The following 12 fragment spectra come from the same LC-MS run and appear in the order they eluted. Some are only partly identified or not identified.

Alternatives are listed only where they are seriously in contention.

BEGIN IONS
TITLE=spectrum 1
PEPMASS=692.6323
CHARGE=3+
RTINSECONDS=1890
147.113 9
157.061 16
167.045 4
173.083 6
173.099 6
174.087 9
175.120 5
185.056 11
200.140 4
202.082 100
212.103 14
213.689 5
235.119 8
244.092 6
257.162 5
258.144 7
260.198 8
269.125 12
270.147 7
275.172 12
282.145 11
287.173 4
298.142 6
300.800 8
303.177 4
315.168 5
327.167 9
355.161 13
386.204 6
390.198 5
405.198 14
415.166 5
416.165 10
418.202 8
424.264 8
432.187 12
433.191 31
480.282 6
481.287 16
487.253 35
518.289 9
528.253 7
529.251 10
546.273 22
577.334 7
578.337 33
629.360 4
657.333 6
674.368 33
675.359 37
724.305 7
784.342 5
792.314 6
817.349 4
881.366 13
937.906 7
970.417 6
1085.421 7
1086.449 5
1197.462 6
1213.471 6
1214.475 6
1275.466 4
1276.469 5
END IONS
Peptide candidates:
* SNLGADAPHQN(deam)GEC(cam)HPNEK [0.95]
Elemental formula: C83H126N28O33S | Mass error: -0.6 ppm | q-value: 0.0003 | Protein match: Heat shock protein 105 kDa (Hsph1, Q66HA8)
Annotated peaks: 147.113 y1, 174.087 a2, 185.056 b2-NH3, 202.082 b2, 244.092 GAD internal, 258.144 y2-H2O, 287.173 a3, 298.142 b3-NH3, 315.168 b3, 355.161 b4-NH3, 390.198 y3, 487.253 y4, 724.305 y12²⁺, 784.342 y6, 817.349 y14²⁺, 881.366 y16²⁺, 937.906 y17²⁺, 970.417 y8, 1085.421 y9

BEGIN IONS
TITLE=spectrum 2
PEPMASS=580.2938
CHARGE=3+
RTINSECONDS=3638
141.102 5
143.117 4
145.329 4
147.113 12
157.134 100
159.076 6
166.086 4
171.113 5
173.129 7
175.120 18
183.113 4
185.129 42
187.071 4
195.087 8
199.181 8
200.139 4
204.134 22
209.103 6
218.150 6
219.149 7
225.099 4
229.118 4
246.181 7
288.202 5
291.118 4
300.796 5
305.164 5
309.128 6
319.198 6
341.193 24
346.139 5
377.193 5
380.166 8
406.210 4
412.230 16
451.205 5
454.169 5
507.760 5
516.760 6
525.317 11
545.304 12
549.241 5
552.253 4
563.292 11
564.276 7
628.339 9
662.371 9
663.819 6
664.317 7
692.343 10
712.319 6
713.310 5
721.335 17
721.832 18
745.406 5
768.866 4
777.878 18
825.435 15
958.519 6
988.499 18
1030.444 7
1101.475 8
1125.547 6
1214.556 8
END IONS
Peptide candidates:
* ALLN(deam)NSHYYHLAHGK [0.80]
* ALLNN(deam)SHYYHLAHGK [0.20]
Protein match: Dihydrolipoyl dehydrogenase, mitochondrial (Dld, Q6P6R2)
Annotated peaks, taking the likeliest candidate: 147.113 y1, 157.134 a2, 185.129 b2, 195.087 HG internal, 204.134 y2, 209.103 AH internal, 225.099 SH internal, 229.118 LN(deam) internal, 341.193 y3, 412.230 y4, 454.169 N(deam)NSH internal, 525.317 y5, 662.371 y6, 663.819 y11²⁺, 664.317 b11²⁺, 712.319 y12-H2O²⁺, 721.335 y12²⁺, 721.832 y12²⁺ iso1, 768.866 y13-H2O²⁺, 777.878 y13²⁺, 825.435 y7, 988.499 y8, 1125.547 y9, 1214.556 b10

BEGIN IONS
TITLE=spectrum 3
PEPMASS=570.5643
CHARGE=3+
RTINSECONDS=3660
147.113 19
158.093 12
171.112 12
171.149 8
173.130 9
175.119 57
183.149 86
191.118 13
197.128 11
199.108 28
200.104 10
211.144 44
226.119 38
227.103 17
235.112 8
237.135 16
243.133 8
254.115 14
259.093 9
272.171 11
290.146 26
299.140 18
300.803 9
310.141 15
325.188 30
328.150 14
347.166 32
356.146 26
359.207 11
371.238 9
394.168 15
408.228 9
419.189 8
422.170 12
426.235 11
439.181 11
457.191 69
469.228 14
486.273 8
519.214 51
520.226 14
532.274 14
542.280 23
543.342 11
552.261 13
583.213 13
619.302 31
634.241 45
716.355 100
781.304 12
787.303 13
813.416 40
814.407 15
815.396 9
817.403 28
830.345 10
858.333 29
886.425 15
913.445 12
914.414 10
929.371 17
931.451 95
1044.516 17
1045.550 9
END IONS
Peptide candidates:
* SGEH(cam)DFGAAFDGDGDR [0.45]
* (cam)-SGEHDFGAAFDGDGDR [0.25]
Annotated peaks, taking the likeliest candidate: 158.093 y1-NH3, 175.119 y1, 200.104 GAA internal, 290.146 y2, 347.166 y3, 519.214 y5, 583.213 b5, 634.241 y6, 781.304 y7, 787.303 b7, 830.345 a8, 858.333 b8, 929.371 b9

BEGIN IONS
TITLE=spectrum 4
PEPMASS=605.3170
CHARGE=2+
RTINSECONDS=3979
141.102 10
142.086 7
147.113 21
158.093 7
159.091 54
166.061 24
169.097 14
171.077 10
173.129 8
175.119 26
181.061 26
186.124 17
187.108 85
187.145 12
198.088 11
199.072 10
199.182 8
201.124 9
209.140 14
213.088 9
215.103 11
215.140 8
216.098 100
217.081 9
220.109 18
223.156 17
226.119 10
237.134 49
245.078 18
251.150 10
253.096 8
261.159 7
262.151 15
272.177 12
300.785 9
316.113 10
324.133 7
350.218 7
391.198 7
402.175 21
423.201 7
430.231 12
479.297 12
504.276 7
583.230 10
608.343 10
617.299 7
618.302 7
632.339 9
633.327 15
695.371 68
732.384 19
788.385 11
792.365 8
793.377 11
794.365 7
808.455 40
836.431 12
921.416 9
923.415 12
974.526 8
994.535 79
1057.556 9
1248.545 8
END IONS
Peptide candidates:
* SQWLSEK(cam)FK [0.40]
* SQWLSEKFK(cam) [0.30]
Annotated peaks, taking the likeliest candidate: 147.113 y1, 159.091 imm(W), 198.088 b2-H2O, 199.072 b2-NH3, 216.098 b2, 402.175 b3, 479.297 y3, 608.343 y4, 695.371 y5, 808.455 y6, 994.535 y7

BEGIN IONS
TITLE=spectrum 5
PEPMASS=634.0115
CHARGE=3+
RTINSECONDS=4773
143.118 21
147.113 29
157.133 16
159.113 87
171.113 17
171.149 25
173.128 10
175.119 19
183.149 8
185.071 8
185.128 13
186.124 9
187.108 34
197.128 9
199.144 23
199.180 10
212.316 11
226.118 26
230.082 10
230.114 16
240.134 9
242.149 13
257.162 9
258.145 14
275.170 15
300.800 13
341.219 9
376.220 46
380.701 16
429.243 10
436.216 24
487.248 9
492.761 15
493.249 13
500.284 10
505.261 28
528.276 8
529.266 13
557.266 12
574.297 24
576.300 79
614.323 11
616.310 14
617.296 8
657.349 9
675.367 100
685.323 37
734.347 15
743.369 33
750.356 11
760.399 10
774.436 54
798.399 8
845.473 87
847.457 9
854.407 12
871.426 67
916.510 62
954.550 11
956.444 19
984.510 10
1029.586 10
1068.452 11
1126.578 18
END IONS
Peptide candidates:
* SVGK(cam)ANEQLAAVVAETQK [0.65]
* (cam)-SVGKANEQLAAVVAETQK [0.05]
Annotated peaks, taking the likeliest candidate: 143.118 AV-CO internal, 147.113 y1, 157.133 LA-CO internal, 159.113 a2, 171.113 AV internal, 171.149 VV-CO internal, 185.128 LA internal, 187.108 b2, 199.144 VV internal, 226.118 b3-H2O, 230.114 TQ internal, 242.149 QL internal, 257.162 y2-H2O, 258.145 y2-NH3, 275.170 y2, 341.219 AAVV internal, 376.220 y3, 429.243 b4, 436.216 b8²⁺, 487.248 y4-H2O, 492.761 b9²⁺, 500.284 b5, 505.261 y4, 528.276 b10²⁺, 576.300 y5, 614.323 b6, 657.349 y6-H2O, 675.367 y6, 743.369 b7, 774.436 y7, 845.473 y8, 854.407 b8-NH3, 871.426 b8, 916.510 y9, 984.510 b9, 1029.586 y10, 1126.578 b11

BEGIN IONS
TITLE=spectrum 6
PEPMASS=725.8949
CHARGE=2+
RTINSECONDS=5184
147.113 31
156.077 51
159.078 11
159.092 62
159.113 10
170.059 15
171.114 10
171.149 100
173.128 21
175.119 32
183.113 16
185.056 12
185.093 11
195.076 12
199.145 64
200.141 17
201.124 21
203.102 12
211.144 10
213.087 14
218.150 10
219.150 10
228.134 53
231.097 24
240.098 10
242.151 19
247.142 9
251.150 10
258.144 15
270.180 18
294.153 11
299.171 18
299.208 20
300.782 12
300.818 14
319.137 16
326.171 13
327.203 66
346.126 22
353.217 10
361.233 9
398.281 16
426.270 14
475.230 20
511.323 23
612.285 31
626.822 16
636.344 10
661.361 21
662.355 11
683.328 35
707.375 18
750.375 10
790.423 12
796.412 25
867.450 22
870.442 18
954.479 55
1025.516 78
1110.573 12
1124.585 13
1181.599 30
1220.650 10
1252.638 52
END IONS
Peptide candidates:
* VVAGVASALAHK(fo)YH [0.90]
Elemental formula: C66H103N19O18 | Mass error: +1.7 ppm | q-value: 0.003
Annotated peaks: 156.077 y1, 159.078 AS internal, 171.114 VA internal, 171.149 a2, 199.145 b2, 228.134 VAG internal, 258.144 VAS internal, 270.180 b3, 294.153 HK(fo) internal, 299.171 AGVA internal, 299.208 a4, 319.137 y2, 327.203 b4, 426.270 b5, 475.230 y3, 612.285 y4, 626.822 y12²⁺, 683.328 y5, 796.412 y6, 867.450 y7, 954.479 y8, 1025.516 y9, 1124.585 y10, 1181.599 y11, 1252.638 y12

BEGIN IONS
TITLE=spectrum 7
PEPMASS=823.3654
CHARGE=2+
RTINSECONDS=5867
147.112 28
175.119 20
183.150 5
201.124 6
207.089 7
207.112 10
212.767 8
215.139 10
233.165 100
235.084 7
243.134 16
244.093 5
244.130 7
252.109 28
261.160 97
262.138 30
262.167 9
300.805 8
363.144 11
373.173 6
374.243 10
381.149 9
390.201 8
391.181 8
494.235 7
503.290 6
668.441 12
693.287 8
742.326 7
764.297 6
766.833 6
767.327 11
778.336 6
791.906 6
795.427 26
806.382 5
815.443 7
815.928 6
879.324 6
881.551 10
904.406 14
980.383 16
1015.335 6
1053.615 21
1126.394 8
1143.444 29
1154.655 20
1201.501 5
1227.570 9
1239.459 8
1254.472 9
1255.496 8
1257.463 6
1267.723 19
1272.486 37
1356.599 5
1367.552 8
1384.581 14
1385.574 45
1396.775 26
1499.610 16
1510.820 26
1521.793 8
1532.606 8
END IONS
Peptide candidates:
* LFLEYTDTSYEDK plus a sodium ion in place of a proton (+21.982 Da), site not determined [0.90]
Annotated peaks: 147.112 y1, 215.139 LE-CO internal, 233.165 a2, 243.134 LE internal, 244.130 y2-H2O, 261.160 b2, 262.138 y2, 373.173 y3-H2O, 374.243 b3, 390.201 FLE internal, 391.181 y3, 503.290 b4, 693.287 y11²⁺, 742.326 y6, 766.833 y12²⁺, 879.324 y7, 904.406 b7, 980.383 y8, 1143.444 y9, 1254.472 y10-H2O, 1272.486 y10, 1356.599 a11, 1367.552 y11-H2O, 1384.581 b11, 1385.574 y11, 1499.610 b12

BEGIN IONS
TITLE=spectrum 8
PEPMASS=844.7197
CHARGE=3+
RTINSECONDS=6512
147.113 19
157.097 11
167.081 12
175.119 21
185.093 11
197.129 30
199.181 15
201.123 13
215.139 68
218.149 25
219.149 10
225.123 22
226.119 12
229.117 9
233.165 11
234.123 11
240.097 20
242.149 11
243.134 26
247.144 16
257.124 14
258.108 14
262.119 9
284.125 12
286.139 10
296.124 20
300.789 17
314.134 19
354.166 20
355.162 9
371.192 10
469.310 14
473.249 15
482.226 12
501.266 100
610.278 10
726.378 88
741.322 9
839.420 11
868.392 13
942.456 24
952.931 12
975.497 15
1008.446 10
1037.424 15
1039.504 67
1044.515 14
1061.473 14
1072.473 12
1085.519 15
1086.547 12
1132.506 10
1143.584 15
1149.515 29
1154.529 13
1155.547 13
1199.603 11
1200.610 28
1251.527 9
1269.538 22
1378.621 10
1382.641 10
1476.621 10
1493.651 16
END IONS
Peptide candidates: unidentified

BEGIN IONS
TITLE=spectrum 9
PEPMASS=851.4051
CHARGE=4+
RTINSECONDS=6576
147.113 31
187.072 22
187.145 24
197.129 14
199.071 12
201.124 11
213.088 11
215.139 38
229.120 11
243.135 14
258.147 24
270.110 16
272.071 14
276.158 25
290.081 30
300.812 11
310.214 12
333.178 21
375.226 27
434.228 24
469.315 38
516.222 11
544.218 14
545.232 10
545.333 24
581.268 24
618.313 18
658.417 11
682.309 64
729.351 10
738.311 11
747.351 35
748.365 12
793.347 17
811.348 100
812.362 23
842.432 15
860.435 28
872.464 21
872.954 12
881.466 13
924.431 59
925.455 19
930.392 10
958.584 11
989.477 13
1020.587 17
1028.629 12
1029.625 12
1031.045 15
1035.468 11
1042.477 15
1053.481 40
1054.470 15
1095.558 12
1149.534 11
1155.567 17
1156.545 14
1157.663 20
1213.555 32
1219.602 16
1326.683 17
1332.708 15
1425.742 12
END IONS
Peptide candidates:
* LTITYGSK(cam)VIHNEFTLGEEC(cam)ELETM(ox)TGEK [0.40]
* LTITYGSKVIH(cam)NEFTLGEEC(cam)ELETM(ox)TGEK [0.25]
Annotated peaks, taking the likeliest candidate: 147.113 y1, 187.072 GE internal, 187.145 a2, 197.129 b2-H2O, 215.139 b2, 243.135 EL internal, 258.147 y2-H2O, 272.071 EC(cam)-H2O internal, 276.158 y2, 290.081 EC(cam) internal, 310.214 b3-H2O, 333.178 y3, 434.228 y4, 581.268 y5, 618.313 y6-CH4SO, 682.309 y6, 747.351 y7-CH4SO, 793.347 y7-H2O, 811.348 y7, 812.362 y14-H2O²⁺, 860.435 y8-CH4SO, 872.464 b15-H2O²⁺, 872.954 b15-NH3²⁺, 881.466 b15²⁺, 924.431 y8, 989.477 y9-CH4SO, 1020.587 b9, 1031.045 b18²⁺, 1035.468 y9-H2O, 1053.481 y9, 1095.558 b19²⁺

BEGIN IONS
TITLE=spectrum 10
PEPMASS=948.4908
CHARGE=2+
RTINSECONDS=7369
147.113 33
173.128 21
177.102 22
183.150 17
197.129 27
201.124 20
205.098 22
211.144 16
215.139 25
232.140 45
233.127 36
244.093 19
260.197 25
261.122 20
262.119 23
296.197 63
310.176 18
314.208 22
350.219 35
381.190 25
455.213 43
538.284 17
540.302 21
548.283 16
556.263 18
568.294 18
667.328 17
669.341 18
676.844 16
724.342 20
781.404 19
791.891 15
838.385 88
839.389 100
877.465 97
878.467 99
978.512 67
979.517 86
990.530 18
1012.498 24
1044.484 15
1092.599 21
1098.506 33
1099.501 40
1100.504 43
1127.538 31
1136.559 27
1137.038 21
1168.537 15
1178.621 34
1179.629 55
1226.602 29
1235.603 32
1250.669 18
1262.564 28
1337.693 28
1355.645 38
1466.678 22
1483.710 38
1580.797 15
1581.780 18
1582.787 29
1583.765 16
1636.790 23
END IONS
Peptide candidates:
* ITVVQEVDTVEIC(cam)GALK with a sodium ion in place of a proton (+21.982 Da) (unlocalised) [0.90]
Protein match: Glycerol-3-phosphate dehydrogenase [NAD(+)], cytoplasmic (Gpd1, O35077)
Annotated peaks: 147.113 y1, 197.129 b2-H2O, 215.139 b2, 260.197 y2, 296.197 b3-H2O, 314.208 b3, 548.283 y5, 791.891 y14²⁺, 990.530 y9, 1127.538 y10, 1226.602 y11, 1235.603 b11, 1355.645 y12, 1466.678 y13-NH3, 1483.710 y13, 1582.787 y14, 1636.790 b15

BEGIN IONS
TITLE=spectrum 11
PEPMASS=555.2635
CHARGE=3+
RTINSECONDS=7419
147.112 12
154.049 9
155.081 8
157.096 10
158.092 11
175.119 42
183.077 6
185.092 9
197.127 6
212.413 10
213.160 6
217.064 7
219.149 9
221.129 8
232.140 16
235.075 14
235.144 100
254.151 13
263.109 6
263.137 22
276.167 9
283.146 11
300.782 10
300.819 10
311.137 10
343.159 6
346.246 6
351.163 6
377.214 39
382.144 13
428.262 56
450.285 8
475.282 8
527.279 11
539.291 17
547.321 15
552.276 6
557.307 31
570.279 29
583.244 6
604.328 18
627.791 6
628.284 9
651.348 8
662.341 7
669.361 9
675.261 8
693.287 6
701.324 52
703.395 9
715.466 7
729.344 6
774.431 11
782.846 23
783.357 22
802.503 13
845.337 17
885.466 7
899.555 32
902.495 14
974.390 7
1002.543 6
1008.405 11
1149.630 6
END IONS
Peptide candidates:
* VYFDFQIGDEPVGR plus a sodium ion in place of a proton (+21.982 Da), site not determined [0.90]
Protein match: Peptidyl-prolyl cis-trans isomerase B (Ppib, P24368)
Annotated peaks: 157.096 VG internal, 158.092 y1-NH3, 175.119 y1, 197.127 PV internal, 232.140 y2, 235.144 a2, 254.151 PVG internal, 263.137 b2, 283.146 YF-CO internal, 311.137 YF internal, 428.262 y4, 539.291 y5-H2O, 557.307 y5, 627.791 y11²⁺, 701.324 y12²⁺, 729.344 y7, 782.846 y13²⁺

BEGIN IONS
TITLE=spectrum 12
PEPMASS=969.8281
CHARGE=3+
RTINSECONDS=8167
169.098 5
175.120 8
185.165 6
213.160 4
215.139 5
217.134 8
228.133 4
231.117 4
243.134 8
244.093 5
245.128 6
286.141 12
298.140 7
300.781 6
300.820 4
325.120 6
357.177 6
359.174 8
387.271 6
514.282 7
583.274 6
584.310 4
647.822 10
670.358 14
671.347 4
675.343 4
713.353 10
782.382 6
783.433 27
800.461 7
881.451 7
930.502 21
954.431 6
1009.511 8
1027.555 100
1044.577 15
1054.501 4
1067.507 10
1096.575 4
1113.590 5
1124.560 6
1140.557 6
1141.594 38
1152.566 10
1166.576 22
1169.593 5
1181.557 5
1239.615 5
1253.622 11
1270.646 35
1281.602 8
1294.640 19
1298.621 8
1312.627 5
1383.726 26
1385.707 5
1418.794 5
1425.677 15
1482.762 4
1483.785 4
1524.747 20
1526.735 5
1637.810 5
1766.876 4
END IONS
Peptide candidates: none found

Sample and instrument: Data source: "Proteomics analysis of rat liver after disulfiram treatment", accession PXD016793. Species: Rattus norvegicus. Digestion enzyme: trypsin. Measured on Q Exactive (HCD).